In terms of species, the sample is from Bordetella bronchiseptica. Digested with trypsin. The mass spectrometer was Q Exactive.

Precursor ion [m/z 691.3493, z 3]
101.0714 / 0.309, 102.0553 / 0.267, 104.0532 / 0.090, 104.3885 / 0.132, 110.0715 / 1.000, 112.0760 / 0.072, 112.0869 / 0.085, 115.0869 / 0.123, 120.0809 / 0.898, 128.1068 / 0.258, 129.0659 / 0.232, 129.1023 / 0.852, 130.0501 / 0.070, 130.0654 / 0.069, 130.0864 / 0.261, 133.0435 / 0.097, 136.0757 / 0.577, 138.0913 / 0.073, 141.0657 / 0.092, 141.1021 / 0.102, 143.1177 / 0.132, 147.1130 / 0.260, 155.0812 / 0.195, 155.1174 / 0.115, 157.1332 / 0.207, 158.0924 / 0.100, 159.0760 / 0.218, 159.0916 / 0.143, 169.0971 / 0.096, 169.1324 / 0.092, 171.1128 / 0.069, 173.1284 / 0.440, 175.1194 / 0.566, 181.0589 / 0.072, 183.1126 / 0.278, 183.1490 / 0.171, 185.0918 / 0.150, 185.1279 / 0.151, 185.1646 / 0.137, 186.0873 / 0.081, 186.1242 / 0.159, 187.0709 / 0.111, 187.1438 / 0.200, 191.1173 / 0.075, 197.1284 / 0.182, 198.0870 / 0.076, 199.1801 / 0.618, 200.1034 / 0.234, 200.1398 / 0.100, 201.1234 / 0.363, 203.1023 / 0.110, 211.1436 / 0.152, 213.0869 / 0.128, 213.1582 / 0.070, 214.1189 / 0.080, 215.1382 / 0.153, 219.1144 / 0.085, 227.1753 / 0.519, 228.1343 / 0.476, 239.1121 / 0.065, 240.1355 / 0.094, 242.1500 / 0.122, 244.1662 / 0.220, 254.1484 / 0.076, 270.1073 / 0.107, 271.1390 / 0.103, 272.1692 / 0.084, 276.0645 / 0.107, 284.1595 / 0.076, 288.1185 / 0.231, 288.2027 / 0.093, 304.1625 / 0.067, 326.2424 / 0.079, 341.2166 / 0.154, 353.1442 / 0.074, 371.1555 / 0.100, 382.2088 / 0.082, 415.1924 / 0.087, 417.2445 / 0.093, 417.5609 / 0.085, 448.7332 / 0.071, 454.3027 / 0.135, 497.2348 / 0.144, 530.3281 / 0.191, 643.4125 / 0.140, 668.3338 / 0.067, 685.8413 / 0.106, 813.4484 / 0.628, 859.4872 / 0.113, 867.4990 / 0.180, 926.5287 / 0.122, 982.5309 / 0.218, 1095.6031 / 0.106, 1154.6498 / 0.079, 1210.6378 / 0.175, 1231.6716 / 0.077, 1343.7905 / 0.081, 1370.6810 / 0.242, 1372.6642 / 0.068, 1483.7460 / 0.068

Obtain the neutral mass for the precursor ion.
(m/z − 1.00728) × 3 = 2071.026 Da.

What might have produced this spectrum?
#1 VTTGETLC(+57.02)DIDSHILLER	99%

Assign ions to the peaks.
Imm-H = 110.0715, y1 = 175.1194, a2 = 173.1284, b2 = 201.1234, b2-H2O = 183.1126, Imm-E = 102.0553, y11 = 1370.6810, int(TGE) = 288.1185, y8 = 982.5309, y4 = 530.3281, y7 = 867.4990, y10 = 1210.6378, y5 = 643.4125, int(TGE-H2O) = 270.1073, y11^2+ = 685.8413, y9 = 1095.6031, y1-NH3 = 158.0924, Imm-C(cam) = 133.0435, y3 = 417.2445, Imm-R-NH3 = 112.0869, b3-H2O = 284.1595, y12 = 1483.7460, y2 = 304.1625

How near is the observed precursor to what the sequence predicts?
Theoretical m/z 691.3491; mass error +0.2 ppm.

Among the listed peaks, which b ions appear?
b2.